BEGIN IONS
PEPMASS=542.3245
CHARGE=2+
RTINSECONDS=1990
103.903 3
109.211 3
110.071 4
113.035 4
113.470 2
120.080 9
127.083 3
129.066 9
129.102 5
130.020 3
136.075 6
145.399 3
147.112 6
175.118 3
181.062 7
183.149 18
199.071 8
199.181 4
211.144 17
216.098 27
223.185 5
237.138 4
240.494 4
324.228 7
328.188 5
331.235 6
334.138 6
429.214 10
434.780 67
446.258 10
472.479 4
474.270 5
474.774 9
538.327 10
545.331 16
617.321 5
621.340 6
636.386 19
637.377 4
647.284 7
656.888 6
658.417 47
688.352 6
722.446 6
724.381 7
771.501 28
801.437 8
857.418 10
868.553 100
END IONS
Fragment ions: y1 +K at 147.112; y3 +LA at 331.235; y4 +D at 446.258; y5 +V at 545.331; y6 +L at 658.417; y7 +L at 771.501; y8 +P at 868.553; y8^2 at 434.780; b2 +TN at 216.098; y1-H2O at 129.102; b2-NH3 at 199.071; int. PL-CO at 183.149; int. PL at 211.144; int. PLL at 324.228; int. LVD at 328.188; int. PLLVD at 538.327
Best candidate: TNPLLVDLAK
Match confidence: 0.99
Other possibilities: none found
PTMs: none; Elemental formula: C49H86N12O15; Theoretical neutral mass: 1082.6336 Da; Mass error: +0.8 ppm; Matched intensity: 66%; Source protein: DNA polymerase III subunit alpha (dnaE, A0A0D8FRC1); Location: 199-208; Residues the ladder does not order: T1-N2, L8-A9
Likely co-fragmented peptide: HM(ox)LVVQVIAQQWR, 3+, precursor 541.96. Ions: y1 at 175.118; y4 at 617.321; y5 at 688.352; b6 at 724.381; y6 at 801.437

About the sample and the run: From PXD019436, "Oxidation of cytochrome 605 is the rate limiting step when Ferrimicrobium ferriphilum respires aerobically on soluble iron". The sample was sourced from Ferrimicrobium acidiphilum DSM 19497. Experimental condition: strain: DSM 19497; material: cells. Digestion protease: trypsin. Fragmentation was carried out by HCD, with Orbitrap Fusion as the instrument.